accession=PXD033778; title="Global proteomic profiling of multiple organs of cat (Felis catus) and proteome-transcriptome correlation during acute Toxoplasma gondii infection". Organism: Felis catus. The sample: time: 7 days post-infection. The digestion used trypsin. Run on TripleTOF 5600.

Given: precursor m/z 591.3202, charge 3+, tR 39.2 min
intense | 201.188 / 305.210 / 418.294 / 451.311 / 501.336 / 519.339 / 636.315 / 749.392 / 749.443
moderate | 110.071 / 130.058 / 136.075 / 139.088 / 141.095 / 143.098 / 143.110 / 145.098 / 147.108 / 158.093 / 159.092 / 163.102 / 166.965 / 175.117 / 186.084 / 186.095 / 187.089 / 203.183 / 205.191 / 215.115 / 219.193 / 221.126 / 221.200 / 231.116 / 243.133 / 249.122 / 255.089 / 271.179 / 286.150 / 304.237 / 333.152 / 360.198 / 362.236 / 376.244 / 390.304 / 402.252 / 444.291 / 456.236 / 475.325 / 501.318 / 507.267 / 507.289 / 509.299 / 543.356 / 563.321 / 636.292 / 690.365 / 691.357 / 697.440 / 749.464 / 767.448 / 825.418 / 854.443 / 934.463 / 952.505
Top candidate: [iTRAQ8plex]-LTFTAGGAIEFGQR
Estimated confidence: very strong, 99%
Competing matches: none close
Monoisotopic mass: 1770.9571 Da
Share of listed intensity explained: 41%
Precursor neutral mass: 1770.939 Da
Order not fixed by the main ion series: F3-T4, G6-A8, G12-Q13
Annotated peaks:
* 158.093 = y1-NH3
* 175.117 = y1
* 186.084 = int. AGG
* 286.150 = y2-NH3
* 305.210 = intact tag
* 333.152 = int. FGQ
* 360.198 = y3
* 390.304 = a1
* 418.294 = b1
* 501.336 = b2-H2O
* 507.267 = y4
* 519.339 = b2
* 636.315 = y5
* 749.392 = y6
* 749.443 = b4-H2O
* 767.448 = b4
* 934.463 = y9